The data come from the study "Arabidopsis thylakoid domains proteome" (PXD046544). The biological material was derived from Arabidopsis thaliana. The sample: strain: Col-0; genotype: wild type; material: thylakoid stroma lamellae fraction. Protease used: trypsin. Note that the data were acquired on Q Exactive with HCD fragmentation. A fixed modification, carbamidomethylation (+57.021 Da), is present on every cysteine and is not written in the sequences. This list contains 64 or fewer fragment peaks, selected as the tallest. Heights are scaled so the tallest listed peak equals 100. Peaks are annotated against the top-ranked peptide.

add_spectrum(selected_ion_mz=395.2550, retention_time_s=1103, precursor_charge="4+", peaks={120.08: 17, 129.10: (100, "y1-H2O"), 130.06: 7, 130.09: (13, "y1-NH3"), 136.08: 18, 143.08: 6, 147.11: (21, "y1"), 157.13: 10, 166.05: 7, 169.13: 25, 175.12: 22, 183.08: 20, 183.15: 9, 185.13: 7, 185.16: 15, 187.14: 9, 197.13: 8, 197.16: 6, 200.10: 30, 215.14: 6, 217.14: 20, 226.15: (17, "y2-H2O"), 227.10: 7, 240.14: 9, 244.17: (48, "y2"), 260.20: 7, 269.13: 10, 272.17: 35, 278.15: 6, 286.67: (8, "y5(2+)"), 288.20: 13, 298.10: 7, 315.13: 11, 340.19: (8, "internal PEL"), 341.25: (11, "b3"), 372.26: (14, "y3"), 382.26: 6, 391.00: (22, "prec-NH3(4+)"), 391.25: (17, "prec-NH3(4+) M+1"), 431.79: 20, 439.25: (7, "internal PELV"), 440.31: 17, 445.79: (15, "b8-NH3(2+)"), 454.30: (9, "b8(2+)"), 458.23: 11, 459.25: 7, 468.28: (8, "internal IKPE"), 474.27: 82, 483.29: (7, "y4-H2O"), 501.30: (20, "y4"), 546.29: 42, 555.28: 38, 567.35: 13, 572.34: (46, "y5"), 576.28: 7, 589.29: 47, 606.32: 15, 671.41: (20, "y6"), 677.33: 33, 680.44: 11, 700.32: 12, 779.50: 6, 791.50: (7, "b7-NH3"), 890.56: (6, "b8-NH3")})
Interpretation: KVIKPELVVAEKPK
Certainty: near certain, 99%
Mods: none | Molecular formula: C74H132N18O19 | Share of listed intensity explained: 37% | Bond coverage: 7 of 13 | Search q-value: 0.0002 | Observed mass: 1576.991 Da | Residues the ladder does not order: K1-I3, K4-V8